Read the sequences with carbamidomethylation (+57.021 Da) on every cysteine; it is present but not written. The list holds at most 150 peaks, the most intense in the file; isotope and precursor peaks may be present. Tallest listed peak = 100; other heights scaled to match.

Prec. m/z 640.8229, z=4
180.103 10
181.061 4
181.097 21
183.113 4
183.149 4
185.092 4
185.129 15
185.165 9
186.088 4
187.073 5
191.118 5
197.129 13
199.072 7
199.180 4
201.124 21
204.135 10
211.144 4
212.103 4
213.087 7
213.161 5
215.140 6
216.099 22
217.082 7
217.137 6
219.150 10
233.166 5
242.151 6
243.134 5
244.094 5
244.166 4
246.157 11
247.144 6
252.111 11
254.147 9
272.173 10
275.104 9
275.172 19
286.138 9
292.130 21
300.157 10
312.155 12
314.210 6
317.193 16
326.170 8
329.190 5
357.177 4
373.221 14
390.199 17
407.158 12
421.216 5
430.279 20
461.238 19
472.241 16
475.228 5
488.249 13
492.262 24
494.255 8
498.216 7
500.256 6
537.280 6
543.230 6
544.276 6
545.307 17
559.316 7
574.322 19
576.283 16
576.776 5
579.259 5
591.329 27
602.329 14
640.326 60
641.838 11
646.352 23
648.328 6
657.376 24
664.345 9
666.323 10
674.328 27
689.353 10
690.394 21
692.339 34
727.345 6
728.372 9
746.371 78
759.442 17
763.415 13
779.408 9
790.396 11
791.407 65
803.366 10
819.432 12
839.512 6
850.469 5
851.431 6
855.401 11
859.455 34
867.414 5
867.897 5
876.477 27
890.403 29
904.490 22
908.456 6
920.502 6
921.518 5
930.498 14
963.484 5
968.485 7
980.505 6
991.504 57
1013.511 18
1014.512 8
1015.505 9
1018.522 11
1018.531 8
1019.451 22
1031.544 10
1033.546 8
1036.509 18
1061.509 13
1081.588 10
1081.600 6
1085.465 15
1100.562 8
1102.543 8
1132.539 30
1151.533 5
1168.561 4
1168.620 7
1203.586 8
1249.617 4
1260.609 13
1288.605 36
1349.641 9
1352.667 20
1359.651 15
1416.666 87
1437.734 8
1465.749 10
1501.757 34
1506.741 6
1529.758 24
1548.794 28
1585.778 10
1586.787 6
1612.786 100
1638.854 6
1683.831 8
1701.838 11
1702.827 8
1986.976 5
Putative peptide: GGHM(+15.99)VWVRPDHAGLTALGDLADAGK
Reliability: 0.99
Formula: C111H174N34O34S; Calculated monoisotopic mass: 2559.2652 Da; Mass error: -1.1 ppm; Share of listed intensity explained: 35%; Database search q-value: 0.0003; Source protein: Zinc-type alcohol dehydrogenase-like protein (SRIMR7_07040, A0ABY3YWW4); Position in protein: 248-272
Matched peaks:
b15-H2O: 1612.786
b13: 1416.666
y8: 746.371
b11: 1288.605
a14: 1501.757
y9: 859.455
b14: 1529.758
b13-CH4SO: 1352.667
y3: 275.172
y6: 574.322
y5: 461.238
b9: 1036.509
y4: 390.199
b10 2+: 576.283
b12: 1359.651
y10: 930.498
a11: 1260.609
b16: 1701.838
b3: 252.111
b9-H2O: 1018.522
y7: 689.353
y21 2+: 1081.588
y11: 1031.544
y2: 204.135
internal DLA: 300.157
b14-CH4SO: 1465.749
y8-H2O: 728.372
b16-H2O: 1683.831
b16 iso1: 1702.827
b5: 498.216
internal AGL: 242.151
b16 2+: 851.431
b15 3+: 544.276
b19: 1986.976
internal DAG: 244.094
b10: 1151.533
internal ALGD: 357.177

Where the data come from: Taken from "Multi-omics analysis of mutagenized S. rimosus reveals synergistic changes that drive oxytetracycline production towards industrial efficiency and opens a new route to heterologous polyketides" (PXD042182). organism=Streptomyces rimosus subsp. rimosus. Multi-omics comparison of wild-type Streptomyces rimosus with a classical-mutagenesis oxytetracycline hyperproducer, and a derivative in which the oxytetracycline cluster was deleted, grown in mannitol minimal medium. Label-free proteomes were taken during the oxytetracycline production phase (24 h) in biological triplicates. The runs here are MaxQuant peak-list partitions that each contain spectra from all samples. Recorded for this sample: material: cells. Cleaved with trypsin. Which instrument? Q Exactive HF. Fragment peaks have been charge-reduced to 1+ wherever their charge could be determined.